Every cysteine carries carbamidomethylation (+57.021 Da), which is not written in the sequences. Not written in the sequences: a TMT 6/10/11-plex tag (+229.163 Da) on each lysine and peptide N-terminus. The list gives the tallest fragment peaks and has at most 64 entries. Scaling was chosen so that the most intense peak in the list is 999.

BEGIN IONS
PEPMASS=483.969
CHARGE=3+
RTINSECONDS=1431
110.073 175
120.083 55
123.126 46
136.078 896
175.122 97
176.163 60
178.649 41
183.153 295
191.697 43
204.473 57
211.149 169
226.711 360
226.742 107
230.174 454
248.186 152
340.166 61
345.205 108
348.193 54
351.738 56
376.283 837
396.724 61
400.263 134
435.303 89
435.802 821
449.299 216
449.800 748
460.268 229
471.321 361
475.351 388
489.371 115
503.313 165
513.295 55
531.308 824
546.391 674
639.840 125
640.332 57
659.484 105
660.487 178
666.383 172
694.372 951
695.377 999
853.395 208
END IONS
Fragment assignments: 694.372 (b4), 136.078 (immonium Y), 376.283 (y1), 531.308 (b3), 546.391 (y3), 230.174 (tag ion), 475.351 (y2), 183.153 (int PL-CO), 460.268 (b2), 666.383 (a4), 211.149 (int PL), 503.313 (a3), 659.484 (y4), 513.295 (b3-H2O)
Peptide call: ETAYPLAVK
Certainty: 99%
Chemical formula: C62[13C]8H114N12[15N]2O18; Matched intensity: 53%; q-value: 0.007; Measured neutral mass: 1448.885 Da

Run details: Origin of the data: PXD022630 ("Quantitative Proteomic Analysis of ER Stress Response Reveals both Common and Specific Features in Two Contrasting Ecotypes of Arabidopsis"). The sample was sourced from Arabidopsis thaliana. Experimental condition: material: whole seedlings. Protease for the digest: trypsin. Instrument used: Q Exactive. Fragmentation used: HCD.